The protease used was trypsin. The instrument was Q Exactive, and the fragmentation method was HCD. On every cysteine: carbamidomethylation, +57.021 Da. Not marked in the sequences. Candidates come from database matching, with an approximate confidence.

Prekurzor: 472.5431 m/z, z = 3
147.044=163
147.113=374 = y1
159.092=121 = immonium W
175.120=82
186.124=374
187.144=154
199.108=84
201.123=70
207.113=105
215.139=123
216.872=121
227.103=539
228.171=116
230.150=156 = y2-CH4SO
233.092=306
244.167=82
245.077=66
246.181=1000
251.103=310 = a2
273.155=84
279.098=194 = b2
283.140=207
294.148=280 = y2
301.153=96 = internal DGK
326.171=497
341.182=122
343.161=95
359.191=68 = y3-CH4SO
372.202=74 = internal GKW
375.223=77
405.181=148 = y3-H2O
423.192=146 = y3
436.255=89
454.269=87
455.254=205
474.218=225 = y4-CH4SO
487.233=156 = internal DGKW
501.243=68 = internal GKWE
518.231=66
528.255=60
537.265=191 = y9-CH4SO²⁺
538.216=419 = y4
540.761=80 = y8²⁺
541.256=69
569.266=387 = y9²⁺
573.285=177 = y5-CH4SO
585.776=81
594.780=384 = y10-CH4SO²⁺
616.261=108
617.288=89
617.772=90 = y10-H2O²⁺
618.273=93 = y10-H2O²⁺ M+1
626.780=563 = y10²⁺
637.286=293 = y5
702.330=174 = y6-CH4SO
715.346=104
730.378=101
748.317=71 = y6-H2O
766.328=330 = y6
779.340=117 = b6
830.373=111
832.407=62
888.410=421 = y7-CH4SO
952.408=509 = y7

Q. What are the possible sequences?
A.
1) YDGKWEVDEM(+15.99)K, 99%

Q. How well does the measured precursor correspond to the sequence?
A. Expected m/z 472.5431; deviation 0.0 ppm.

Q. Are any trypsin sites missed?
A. 1 in total, after K4.

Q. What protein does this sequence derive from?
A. Calnexin (CANX, A7Z066), residues 101 to 111.

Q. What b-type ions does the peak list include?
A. b2 and b6.